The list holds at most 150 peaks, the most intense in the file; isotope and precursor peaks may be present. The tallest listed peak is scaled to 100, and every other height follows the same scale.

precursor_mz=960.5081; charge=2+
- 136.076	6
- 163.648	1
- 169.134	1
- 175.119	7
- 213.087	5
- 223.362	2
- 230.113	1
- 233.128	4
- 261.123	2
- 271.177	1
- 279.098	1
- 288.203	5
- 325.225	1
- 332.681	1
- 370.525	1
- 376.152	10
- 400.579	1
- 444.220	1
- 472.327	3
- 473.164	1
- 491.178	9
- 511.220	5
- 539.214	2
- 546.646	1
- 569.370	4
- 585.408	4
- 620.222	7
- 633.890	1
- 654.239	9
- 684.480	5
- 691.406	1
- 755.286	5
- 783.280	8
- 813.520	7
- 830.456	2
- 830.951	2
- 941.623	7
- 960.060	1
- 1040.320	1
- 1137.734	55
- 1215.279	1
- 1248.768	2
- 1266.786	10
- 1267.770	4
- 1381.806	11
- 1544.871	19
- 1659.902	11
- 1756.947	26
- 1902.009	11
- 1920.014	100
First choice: YPDYDEPVKEVIAIIR
P(correct): 99%
Modified residues: none; Chemical formula: C89H138N20O27; Theoretical neutral mass: 1919.0040 Da; Error: -1.2 ppm; Intensity explained: 93%; Bond coverage: 13 of 15; Organism: Nitrososphaera viennensis; Order not fixed by the main ion series: P7-V8, A13-I14
Fragment assignments:
m/z 136.076: Y immonium
m/z 175.119: y1
m/z 213.087: PD internal
m/z 233.128: a2
m/z 261.123: b2
m/z 271.177: y2-17
m/z 279.098: DY internal
m/z 288.203: y2
m/z 325.225: PVK internal
m/z 376.152: b3
m/z 472.327: y4
m/z 491.178: PDYD internal
m/z 511.220: a4
m/z 539.214: b4
m/z 569.370: y10(2+)
m/z 585.408: y5
m/z 620.222: PDYDE internal
m/z 633.890: y11(2+)
m/z 654.239: b5
m/z 684.480: y6
m/z 691.406: y12(2+)
m/z 755.286: a6
m/z 783.280: b6
m/z 813.520: y7
m/z 830.456: y14(2+)
m/z 830.951: y14(2+) 13C
m/z 941.623: y8
m/z 1137.734: y10
m/z 1248.768: y11-18
m/z 1266.786: y11
m/z 1381.806: y12
m/z 1544.871: y13
m/z 1659.902: y14
m/z 1756.947: y15
m/z 1920.014: parent

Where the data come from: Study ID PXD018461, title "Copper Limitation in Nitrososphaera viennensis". Sample: Nitrososphaera viennensis EN76. Recorded for this sample: strain: EN76; material: cells; treatment: copper limitation (TETA chelator); time: 13 days; extract: TRIzol protein extract. Proteins were subjected to digestion with trypsin. Instrument for these spectra: Q Exactive Plus. Fragment m/z values are singly charged equivalents where a charge could be assigned, and as recorded otherwise.